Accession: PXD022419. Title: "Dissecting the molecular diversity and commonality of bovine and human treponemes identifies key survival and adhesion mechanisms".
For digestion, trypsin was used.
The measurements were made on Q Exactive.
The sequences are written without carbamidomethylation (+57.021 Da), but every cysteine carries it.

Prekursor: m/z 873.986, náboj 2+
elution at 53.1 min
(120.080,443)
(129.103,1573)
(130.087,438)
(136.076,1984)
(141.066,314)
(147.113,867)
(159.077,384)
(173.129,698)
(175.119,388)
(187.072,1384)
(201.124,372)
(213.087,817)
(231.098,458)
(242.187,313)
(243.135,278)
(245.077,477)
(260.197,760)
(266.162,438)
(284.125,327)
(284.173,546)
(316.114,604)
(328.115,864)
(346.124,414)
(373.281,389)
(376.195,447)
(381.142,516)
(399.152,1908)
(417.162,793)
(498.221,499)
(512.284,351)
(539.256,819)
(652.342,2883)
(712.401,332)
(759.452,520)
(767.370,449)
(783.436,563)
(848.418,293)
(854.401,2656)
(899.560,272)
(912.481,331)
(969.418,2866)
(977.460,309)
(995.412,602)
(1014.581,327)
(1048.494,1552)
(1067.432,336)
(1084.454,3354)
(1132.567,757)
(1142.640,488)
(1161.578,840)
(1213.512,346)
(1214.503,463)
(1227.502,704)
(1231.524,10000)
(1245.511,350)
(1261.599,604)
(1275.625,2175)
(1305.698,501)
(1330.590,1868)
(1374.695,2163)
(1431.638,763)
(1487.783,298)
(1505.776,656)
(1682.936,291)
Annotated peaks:
ion	m/z
y1	147.113
y2	260.197
y3	373.281
y8	899.560
y9	1014.581
y10	1142.640
y11	1305.698
y13	1505.776
b2	242.187
b7	848.418
b8	977.460
b9	1048.494
b10	1161.578
b11	1275.625
b12	1374.695
b13	1487.783
y1-H2O	129.103
y1-NH3	130.087
Y immonium	136.076
Hits:
  KLEAYQDEALNVIIK | very strong
Bonds covered: 12 of 14
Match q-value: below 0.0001
Probable second peptide in the scan: ADETVFDDSDLYNSR (2+, m/z 873.88): y1 175.119, b2 187.072, b3 316.114, y3 376.195, b4 417.162, y4 539.256, y5 652.342, y6 767.370, y7 854.401, y9 1084.454, y10 1231.524, y11 1330.590, y12 1431.638